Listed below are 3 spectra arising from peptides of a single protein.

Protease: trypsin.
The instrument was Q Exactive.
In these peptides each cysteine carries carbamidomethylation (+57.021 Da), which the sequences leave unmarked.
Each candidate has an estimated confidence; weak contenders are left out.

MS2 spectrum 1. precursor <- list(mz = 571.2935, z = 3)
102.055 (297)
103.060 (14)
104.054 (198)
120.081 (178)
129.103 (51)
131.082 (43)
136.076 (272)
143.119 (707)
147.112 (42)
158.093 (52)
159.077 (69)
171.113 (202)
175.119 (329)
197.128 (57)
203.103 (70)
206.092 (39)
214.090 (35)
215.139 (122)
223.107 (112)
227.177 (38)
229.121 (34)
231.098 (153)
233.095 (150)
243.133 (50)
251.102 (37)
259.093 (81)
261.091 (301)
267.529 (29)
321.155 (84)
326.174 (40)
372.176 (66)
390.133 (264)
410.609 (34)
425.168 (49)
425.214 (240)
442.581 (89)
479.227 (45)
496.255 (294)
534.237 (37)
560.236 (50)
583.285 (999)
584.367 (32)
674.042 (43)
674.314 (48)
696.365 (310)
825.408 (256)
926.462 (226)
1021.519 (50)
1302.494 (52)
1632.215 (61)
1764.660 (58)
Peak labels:
- 175.119: y_1 +R
- 425.214: y_3 +SY
- 496.255: y_4 +A
- 583.285: y_5 +S
- 696.365: y_6 +L
- 825.408: y_7 +E
- 926.462: y_8 +T
- 171.113: b_2 +AV
- 560.236: b_5 +MEE
- 158.093: y_1-NH3
- 321.155: y_2-NH3
- 479.227: y_4-NH3
- 1021.519: y_9-H2O
- 143.119: a_2
- 131.082: SA-CO internal
- 159.077: SA internal
- 197.128: LT-H2O internal
- 203.103: TE-CO internal
- 215.139: LT internal
- 223.107: SY-CO internal
- 227.177: LL internal
- 231.098: TE internal
- 233.095: ME-CO internal
- 243.133: EL internal
- 251.102: SY internal
- 259.093: EE internal
- 261.091: ME internal
- 372.176: EEL internal
- 390.133: MEE internal
- 102.055: immonium E
- 104.054: immonium M
- 136.076: immonium Y
- 103.060: immonium E iso1
Peptide call: AVMEELLTELSASYR [confident, 99%]

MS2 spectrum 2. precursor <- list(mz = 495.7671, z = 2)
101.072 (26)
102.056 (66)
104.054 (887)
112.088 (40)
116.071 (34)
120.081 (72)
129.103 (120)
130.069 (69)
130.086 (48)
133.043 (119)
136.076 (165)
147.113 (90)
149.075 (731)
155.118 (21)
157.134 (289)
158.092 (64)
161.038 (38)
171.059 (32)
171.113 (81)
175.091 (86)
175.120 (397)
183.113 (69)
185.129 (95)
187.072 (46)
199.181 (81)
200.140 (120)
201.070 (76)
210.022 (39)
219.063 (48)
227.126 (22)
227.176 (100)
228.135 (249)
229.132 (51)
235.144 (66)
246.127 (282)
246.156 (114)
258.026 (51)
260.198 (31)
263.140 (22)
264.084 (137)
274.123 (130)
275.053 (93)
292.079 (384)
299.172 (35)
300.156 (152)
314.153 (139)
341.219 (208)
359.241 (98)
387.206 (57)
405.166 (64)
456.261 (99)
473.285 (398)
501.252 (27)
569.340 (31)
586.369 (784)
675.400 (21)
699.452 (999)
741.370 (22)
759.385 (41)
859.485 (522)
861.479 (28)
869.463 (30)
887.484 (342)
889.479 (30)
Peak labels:
- 175.120: y_1 +R
- 246.156: y_2 +A
- 359.241: y_3 +I
- 473.285: y_4 +N
- 586.369: y_5 +L
- 699.452: y_6 +L
- 859.485: y_7 +C
- 292.079: b_2 +MC
- 405.166: b_3 +L
- 158.092: y_1-NH3
- 229.132: y_2-NH3
- 456.261: y_4-NH3
- 569.340: y_5-NH3
- 264.084: a_2
- 157.134: IA-CO internal
- 185.129: IA internal
- 199.181: LL-CO internal
- 200.140: LN-CO internal
- 227.176: LL internal
- 228.135: LN internal
- 246.127: CL-CO internal
- 274.123: CL internal
- 299.172: NIA internal
- 341.219: LLN internal
- 387.206: CLL internal
- 501.252: CLLN internal
- 104.054: immonium M
- 112.088: immonium R-NH3
- 133.043: immonium C(cam)
Peptide call: MCLLNIAR [confident, 99%]

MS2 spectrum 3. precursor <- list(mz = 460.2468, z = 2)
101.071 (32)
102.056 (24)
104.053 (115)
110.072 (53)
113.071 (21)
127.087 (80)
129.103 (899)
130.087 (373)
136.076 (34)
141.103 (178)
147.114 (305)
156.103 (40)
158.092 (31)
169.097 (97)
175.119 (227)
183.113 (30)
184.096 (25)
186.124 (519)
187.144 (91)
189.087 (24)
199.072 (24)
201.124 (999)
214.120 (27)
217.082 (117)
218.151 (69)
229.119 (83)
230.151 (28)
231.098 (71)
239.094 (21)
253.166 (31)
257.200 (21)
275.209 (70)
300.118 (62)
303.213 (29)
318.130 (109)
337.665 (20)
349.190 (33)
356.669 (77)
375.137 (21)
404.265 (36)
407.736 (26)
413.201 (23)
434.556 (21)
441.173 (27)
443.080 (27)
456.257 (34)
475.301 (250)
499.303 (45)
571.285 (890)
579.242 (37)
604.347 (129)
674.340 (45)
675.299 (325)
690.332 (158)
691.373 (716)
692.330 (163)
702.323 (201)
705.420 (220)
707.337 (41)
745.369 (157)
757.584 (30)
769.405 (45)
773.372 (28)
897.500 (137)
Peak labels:
- 175.119: y_1 +R
- 303.213: y_2 +K
- 404.265: y_3 +T
- 475.301: y_4 +A
- 604.347: y_5 +E
- 691.373: y_6 +S
- 229.119: b_2 +DI
- 745.369: b_7
- 158.092: y_1-NH3
- 674.340: y_6-NH3
- 201.124: a_2
- 102.056: immonium E
Peptide call: DISEATKR [confident, 99%]
Probable second peptide in the scan: IRDADMAK [z=2] - y_1 147.114, y_2 218.151, y_3 349.190, b_4 456.257, b_5 571.285, b_6 702.323

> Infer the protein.
Alpha-1,4 glucan phosphorylase (HMPREF9195_00355, A0AA87NN68, Treponema medium).

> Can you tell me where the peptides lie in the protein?
DISEATKR (23-30), AVMEELLTELSASYR (87-101), MCLLNIAR (783-790).

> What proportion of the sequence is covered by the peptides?
That is 31 of 816 residues, so 4%.